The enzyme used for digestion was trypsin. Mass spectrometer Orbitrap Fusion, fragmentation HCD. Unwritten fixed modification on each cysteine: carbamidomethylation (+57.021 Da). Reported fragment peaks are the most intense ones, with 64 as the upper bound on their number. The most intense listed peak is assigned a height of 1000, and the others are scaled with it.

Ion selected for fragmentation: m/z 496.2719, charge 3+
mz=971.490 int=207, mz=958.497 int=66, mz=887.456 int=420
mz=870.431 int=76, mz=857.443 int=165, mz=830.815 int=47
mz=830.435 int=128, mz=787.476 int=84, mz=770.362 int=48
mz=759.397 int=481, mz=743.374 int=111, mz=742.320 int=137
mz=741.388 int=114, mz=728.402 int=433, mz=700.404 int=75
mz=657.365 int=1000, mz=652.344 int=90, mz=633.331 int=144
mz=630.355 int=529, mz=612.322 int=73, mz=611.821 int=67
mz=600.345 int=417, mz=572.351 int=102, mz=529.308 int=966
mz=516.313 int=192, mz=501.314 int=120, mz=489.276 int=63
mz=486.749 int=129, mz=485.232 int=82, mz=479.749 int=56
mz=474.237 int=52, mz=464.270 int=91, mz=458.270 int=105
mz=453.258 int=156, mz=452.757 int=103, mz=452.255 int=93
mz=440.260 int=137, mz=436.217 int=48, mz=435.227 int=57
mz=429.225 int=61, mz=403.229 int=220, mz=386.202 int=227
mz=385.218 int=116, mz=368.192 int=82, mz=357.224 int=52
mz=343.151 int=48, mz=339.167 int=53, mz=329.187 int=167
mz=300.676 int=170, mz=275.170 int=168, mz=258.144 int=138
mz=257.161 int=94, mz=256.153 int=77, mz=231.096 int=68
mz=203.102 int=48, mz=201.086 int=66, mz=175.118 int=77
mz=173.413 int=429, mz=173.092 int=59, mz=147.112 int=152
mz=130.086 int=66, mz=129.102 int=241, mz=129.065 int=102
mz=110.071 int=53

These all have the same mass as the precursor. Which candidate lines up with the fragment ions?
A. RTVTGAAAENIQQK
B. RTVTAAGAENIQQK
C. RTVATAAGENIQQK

Choice B, RTVTAAGAENIQQK. The matched b and y ions number 16 for A, 21 for B and 17 for C.

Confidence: 0.99
Assigned peaks:
129.07 → internal AG
129.10 → y1-H2O
130.09 → y1-NH3
147.11 → y1
173.09 → internal TA
201.09 → internal AE
256.15 → b5-H2O++
257.16 → y2-H2O
258.14 → y2-NH3
275.17 → y2
300.68 → b6++
329.19 → b7++
357.22 → b3
385.22 → y3-H2O
386.20 → y3-NH3
403.23 → y3
429.23 → b9++
435.23 → y8-H2O++
440.26 → b4-H2O
458.27 → b4
479.75 → y9++
485.23 → internal ENIQ
501.31 → a5
516.31 → y4
529.31 → b5
572.35 → a6
600.35 → b6
630.36 → y5
657.37 → b7
700.40 → a8
728.40 → b8
741.39 → y6-H2O
759.40 → y6
830.44 → y7
857.44 → b9
870.43 → y8-NH3
887.46 → y8
958.50 → y9
971.49 → b10